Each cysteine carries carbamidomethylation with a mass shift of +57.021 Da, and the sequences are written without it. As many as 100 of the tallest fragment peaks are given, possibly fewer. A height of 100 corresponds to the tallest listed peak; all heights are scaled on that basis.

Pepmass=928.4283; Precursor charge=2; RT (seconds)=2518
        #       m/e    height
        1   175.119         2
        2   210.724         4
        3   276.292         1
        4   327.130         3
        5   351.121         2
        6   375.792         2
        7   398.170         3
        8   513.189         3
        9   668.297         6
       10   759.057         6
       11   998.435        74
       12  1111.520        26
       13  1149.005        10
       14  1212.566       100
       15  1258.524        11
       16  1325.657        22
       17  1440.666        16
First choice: ETNADITIGCIAYGSDR [90%]
Formula: C76H122N22O30S | Precursor mass error: +0.1 ppm | Matched intensity: 88% | Species: Chlamydomonas reinhardtii | Order taken from the database: E1-A4, G9-I11, A12-D16
Fragment ions:
175.119  y1
668.297  y6
998.435  y9
1111.520  y10
1212.566  y11
1325.657  y12
1440.666  y13
327.130  b3-H2O
398.170  b4-H2O
513.189  b5-H2O

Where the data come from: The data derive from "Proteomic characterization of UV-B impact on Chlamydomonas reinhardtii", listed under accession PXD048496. Source organism: Chlamydomonas reinhardtii. Conditions of this sample: material: cells, membrane-enriched pellet; treatment: UV-B; time: 16 h; medium: High Salt Medium. Protein cleavage by trypsin. The experiment used Q Exactive HF as its mass spectrometer.